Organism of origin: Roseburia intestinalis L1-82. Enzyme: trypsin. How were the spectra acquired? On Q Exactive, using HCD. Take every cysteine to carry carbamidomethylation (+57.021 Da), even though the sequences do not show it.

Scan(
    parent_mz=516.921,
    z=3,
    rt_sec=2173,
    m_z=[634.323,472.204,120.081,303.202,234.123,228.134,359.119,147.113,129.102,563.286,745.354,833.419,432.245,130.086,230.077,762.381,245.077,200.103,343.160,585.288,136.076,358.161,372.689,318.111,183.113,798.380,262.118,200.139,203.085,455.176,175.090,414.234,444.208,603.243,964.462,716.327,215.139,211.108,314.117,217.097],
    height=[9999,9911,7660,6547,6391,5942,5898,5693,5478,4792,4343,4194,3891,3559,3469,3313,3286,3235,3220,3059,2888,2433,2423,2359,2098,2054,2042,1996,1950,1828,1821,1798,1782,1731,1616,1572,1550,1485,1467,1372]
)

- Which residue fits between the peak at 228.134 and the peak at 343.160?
  The distance between the peaks is 115.026, which fits the residue mass of aspartate (D), 115.027.

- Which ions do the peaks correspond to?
  147.113 y1 | 303.202 y3 | 432.245 y4 | 563.286 y5 | 634.323 y6 | 762.381 y7 | 833.419 y8 | 964.462 y9 | 228.134 b2 | 343.160 b3 | 472.204 b4 | 585.288 b5 | 716.327 b6 | 129.102 y1-H2O | 130.086 y1-NH3 | 414.234 y4-H2O | 745.354 y7-NH3 | 372.689 y7-H2O(2+) | 211.108 b2-NH3 | 455.176 b4-NH3 | 200.139 a2 | 444.208 a4 | 175.090 internal MA-CO | 200.103 internal AQ | 203.085 internal MA | 230.077 internal ND | 245.077 internal DE | 318.111 internal MEG | 358.161 internal DEI | 359.119 internal NDE

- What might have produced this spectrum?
  INDEIMAQAMEGVK
Estimated probability: 99%

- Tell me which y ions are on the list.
  y1, y3, y4, y5, y6, y7, y8 and y9.

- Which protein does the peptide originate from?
  Pyruvate, phosphate dikinase (ppdK, A0AAQ2UFV3), residues 58 to 71; it is shared, with other genes numbering 1.

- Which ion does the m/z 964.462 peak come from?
  At m/z 964.462: y9, corresponding to the last 9 residues (MAQAMEGVK), charge 1+.